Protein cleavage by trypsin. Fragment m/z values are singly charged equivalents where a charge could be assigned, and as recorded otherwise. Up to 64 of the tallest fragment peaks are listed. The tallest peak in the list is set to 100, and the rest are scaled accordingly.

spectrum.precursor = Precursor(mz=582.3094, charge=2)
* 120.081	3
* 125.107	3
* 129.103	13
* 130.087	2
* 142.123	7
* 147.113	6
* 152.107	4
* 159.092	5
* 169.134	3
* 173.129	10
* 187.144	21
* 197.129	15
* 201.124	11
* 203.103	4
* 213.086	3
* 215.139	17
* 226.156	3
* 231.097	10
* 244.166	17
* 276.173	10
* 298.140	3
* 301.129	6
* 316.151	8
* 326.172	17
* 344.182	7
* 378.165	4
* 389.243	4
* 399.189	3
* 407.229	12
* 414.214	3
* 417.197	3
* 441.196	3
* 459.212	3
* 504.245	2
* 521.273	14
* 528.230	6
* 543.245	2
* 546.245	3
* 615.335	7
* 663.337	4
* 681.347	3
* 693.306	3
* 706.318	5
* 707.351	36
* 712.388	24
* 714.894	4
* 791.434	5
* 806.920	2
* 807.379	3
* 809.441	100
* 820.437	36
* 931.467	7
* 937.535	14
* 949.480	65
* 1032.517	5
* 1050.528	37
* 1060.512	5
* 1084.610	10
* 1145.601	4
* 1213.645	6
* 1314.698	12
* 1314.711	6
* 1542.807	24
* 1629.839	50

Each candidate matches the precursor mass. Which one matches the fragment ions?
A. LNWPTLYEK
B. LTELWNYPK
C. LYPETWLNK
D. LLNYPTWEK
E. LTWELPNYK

Candidate B. Series b and y, matched ions: 3 for A, 10 for B, 2 for C, 2 for D and 5 for E.

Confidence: secure
Assigned peaks: 129.103 -> y1-H2O; 130.087 -> y1-NH3; 147.113 -> y1; 159.092 -> immonium W; 187.144 -> a2; 197.129 -> b2-H2O; 203.103 -> internal-TE-CO; 213.086 -> internal-TE-H2O; 215.139 -> b2; 226.156 -> y2-H2O; 231.097 -> internal-TE; 244.166 -> y2; 301.129 -> internal-WN; 326.172 -> b3-H2O; 344.182 -> b3; 407.229 -> y3; 414.214 -> internal-LWN; 504.245 -> y4-NH3; 521.273 -> y4; 707.351 -> y5; 820.437 -> y6; 931.467 -> y7-H2O; 949.480 -> y7; 1032.517 -> y8-H2O; 1050.528 -> y8